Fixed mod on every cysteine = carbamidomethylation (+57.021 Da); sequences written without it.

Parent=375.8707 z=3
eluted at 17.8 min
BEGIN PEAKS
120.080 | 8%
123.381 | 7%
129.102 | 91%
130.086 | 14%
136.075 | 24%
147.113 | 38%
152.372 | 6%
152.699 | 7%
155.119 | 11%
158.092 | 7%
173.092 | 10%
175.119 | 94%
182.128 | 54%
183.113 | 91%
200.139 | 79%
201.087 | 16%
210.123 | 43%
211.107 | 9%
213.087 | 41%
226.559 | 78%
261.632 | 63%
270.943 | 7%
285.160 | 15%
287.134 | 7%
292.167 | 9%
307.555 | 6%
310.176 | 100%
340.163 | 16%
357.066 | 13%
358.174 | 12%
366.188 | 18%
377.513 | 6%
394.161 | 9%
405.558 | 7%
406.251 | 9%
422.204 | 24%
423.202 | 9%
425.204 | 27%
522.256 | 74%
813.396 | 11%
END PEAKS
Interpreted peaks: 129.102 -> y1-H2O, 130.086 -> y1-NH3, 136.075 -> imm(Y), 147.113 -> y1, 182.128 -> b2-H2O, 183.113 -> b2-NH3, 200.139 -> b2, 285.160 -> y4++, 406.251 -> y3, 813.396 -> y6
Best hit: AKLEDYKMK
Reliability: 98%
Monoisotopic mass: 1124.5900 Da | Organism: Fervidobacterium pennivorans | Precursor neutral mass: 1124.590 Da | Order not fixed by the main ion series: A1-K2, E4-D5, K7-M8

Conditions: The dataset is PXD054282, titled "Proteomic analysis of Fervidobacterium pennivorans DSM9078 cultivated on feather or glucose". Organism of origin: Fervidobacterium pennivorans DSM 9078. Recorded for this sample: strain: DSM 9078; genome: CP003260. Digestion: trypsin. Instrument = Orbitrap Exploris 480.